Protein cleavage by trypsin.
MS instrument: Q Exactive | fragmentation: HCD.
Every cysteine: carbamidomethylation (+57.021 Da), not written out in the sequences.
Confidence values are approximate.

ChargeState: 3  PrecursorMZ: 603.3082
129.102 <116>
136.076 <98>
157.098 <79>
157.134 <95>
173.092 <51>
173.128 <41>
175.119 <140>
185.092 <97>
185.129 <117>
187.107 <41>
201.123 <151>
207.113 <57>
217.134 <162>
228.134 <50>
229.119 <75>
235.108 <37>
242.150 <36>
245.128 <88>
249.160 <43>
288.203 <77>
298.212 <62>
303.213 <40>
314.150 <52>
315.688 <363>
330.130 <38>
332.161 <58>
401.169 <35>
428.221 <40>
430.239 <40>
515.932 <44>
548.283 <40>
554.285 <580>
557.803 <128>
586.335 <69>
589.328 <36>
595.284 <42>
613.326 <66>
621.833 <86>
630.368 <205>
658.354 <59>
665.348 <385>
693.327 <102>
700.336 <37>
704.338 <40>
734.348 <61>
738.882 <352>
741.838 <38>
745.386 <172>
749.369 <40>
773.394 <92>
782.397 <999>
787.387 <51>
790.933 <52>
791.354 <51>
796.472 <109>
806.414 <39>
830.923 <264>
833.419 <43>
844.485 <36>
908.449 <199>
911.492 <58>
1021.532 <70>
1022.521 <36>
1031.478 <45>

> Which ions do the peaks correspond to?
175.119	y1
630.368	y5
315.688	y5++
557.803	y10++
621.833	y11++
665.348	y12++
738.882	y13++
782.397	y14++
830.923	y15++
554.285	y15+++
245.128	b2
332.161	b3
428.221	y7-H2O++
773.394	y14-H2O++
314.150	b3-H2O
217.134	a2
157.098	internal-PS-CO
157.134	internal-LA-CO
185.092	internal-PS
185.129	internal-LA
207.113	internal-SF-CO
235.108	internal-SF
242.150	internal-GLA

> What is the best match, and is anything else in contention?
FPSFSQGLAQDPTTRR (prob. 0.99)